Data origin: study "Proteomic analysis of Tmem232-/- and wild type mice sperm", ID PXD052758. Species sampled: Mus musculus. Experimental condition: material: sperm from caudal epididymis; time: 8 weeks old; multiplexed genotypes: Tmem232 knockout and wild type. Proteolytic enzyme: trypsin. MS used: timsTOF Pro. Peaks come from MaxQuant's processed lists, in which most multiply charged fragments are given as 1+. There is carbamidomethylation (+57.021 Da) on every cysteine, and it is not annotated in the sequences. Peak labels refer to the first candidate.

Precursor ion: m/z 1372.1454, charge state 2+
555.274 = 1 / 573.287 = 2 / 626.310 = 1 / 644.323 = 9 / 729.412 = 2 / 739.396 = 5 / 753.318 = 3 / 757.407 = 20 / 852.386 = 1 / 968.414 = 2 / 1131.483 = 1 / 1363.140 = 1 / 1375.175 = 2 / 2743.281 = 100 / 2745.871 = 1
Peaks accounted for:
753.32: y6
852.39: y7 +V
573.29: b6
644.32: b7 +A
757.41: b8 +L
555.27: b6-H2O
626.31: b7-H2O
739.40: b8-H2O
729.41: a8
1363.14: precursor-H2O²⁺
2743.28: precursor
Ranked matches:
* GAETTLALPMASDLELYDVTENSM(+15.99)R (0.60)
* another sequence or form (0.40)
Observed mass: 2742.276 Da